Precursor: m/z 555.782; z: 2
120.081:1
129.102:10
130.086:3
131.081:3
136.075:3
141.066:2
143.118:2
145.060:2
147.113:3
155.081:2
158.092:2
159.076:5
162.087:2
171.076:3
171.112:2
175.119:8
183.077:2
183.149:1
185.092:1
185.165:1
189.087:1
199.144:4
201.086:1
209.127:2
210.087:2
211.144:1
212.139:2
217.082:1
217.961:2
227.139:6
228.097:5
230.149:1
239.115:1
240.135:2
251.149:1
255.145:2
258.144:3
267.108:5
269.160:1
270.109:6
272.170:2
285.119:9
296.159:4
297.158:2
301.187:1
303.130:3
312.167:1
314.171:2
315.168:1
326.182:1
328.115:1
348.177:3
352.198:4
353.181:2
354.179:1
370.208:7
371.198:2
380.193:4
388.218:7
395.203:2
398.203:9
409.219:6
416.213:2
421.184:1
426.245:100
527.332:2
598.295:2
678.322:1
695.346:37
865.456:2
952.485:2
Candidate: GTSGLPGDPGPR (99%)
Modifications: none | Calculated mass: 1109.5465 Da | Measured neutral mass: 1109.549 Da | Order not fixed by the main ion series: G1-T2, G7-D8, P9-G10
Marked peaks:
mz,ion
131.081,a_2
141.066,b_2-H2O
143.118,internal GL-CO
145.060,internal SG
155.081,internal PG
158.092,y_1-NH3
159.076,b_2
171.076,internal TS-H2O
171.112,internal GL
175.119,y_1
183.149,internal LP-CO
189.087,internal TS
211.144,internal LP
228.097,b_3-H2O
240.135,internal SGL-H2O
255.145,y_2-NH3
258.144,internal SGL
270.109,internal PGD
272.170,y_2
285.119,b_4-H2O
303.130,b_4
312.167,y_3-NH3
348.177,y_7^2
388.218,a_5
398.203,b_5-H2O
409.219,y_4-NH3
416.213,b_5
426.245,y_4
598.295,y_6
678.322,y_7-NH3
695.346,y_7
865.456,y_9
952.485,y_10

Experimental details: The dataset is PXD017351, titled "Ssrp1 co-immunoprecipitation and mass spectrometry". Sample organism: Mus musculus. Experimental condition: strain: E14 embryonic stem cells; material: cells; treatment: control: 3HA tag only (empty pCAG-3HA); extract: anti-HA immunoprecipitation. Digestion protease: trypsin. The instrument in this experiment was Q Exactive; ions were fragmented by HCD.